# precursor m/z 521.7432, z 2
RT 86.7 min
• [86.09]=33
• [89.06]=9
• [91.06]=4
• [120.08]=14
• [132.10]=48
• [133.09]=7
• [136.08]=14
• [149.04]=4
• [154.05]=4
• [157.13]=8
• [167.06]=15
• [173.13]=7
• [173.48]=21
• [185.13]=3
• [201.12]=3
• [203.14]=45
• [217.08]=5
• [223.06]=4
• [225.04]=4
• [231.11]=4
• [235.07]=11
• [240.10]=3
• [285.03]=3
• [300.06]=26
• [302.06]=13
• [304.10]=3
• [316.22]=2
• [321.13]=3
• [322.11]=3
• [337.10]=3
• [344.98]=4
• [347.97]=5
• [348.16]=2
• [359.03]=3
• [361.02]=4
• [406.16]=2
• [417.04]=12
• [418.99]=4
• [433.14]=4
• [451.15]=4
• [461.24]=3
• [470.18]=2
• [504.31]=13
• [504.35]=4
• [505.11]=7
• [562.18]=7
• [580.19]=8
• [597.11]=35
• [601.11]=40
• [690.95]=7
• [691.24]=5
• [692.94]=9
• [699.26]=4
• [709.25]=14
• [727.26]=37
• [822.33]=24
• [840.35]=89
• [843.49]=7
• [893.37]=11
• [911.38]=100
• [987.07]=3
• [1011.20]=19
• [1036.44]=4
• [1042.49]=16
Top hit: SM(+15.99)SEEFLAL
How sure: 99%
Next best: none found
Chemical formula: C45H71N9O17S; Precursor error: +2.9 ppm; Explained intensity: 53%; Backbone bonds with an ion: 7 of 8; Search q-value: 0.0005; Protein match: Kelch-like protein 18 (KLHL18, O94889); Organism: Homo sapiens; Precursor neutral mass: 1041.472 Da; Order not fixed by the main ion series: S1-M2
Identified fragments:
• [86.09]=33 <unassigned>
• [89.06]=9 <unassigned>
• [91.06]=4 <unassigned>
• [120.08]=14 <imm F>
• [132.10]=48 <y1>
• [133.09]=7 <unassigned>
• [136.08]=14 <unassigned>
• [149.04]=4 <unassigned>
• [154.05]=4 <unassigned>
• [157.13]=8 <unassigned>
• [167.06]=15 <unassigned>
• [173.13]=7 <unassigned>
• [173.48]=21 <unassigned>
• [185.13]=3 <y2-H2O>
• [201.12]=3 <unassigned>
• [203.14]=45 <y2>
• [217.08]=5 <internal SE>
• [223.06]=4 <unassigned>
• [225.04]=4 <unassigned>
• [231.11]=4 <unassigned>
• [235.07]=11 <b2>
• [240.10]=3 <unassigned>
• [285.03]=3 <unassigned>
• [300.06]=26 <unassigned>
• [302.06]=13 <unassigned>
• [304.10]=3 <b3-H2O>
• [316.22]=2 <y3>
• [321.13]=3 <unassigned>
• [322.11]=3 <b3>
• [337.10]=3 <unassigned>
• [344.98]=4 <unassigned>
• [347.97]=5 <unassigned>
• [348.16]=2 <unassigned>
• [359.03]=3 <unassigned>
• [361.02]=4 <unassigned>
• [406.16]=2 <internal EEF>
• [417.04]=12 <unassigned>
• [418.99]=4 <unassigned>
• [433.14]=4 <b4-H2O>
• [451.15]=4 <b4>
• [461.24]=3 <internal EFLA>
• [470.18]=2 <unassigned>
• [504.31]=13 <unassigned>
• [504.35]=4 <unassigned>
• [505.11]=7 <unassigned>
• [562.18]=7 <b5-H2O>
• [580.19]=8 <b5>
• [597.11]=35 <unassigned>
• [601.11]=40 <unassigned>
• [690.95]=7 <unassigned>
• [691.24]=5 <unassigned>
• [692.94]=9 <unassigned>
• [699.26]=4 <a6>
• [709.25]=14 <b6-H2O>
• [727.26]=37 <b6>
• [822.33]=24 <b7-H2O>
• [840.35]=89 <b7>
• [843.49]=7 <unassigned>
• [893.37]=11 <b8-H2O>
• [911.38]=100 <b8>
• [987.07]=3 <unassigned>
• [1011.20]=19 <unassigned>
• [1036.44]=4 <unassigned>
• [1042.49]=16 <unassigned>

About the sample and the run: Source species: Homo sapiens. Sample conditions: run type: fraction series; strain: SK-N-MC expressing HLA-A*02:01; material: cells; health: Ewing sarcoma; treatment: untreated; extract: HLA class I peptides (bb7.2 immunoprecipitation); fraction: 2. Keep in mind that nobody digested this sample with a protease before measuring it. The experiment used Orbitrap Fusion as its mass spectrometer.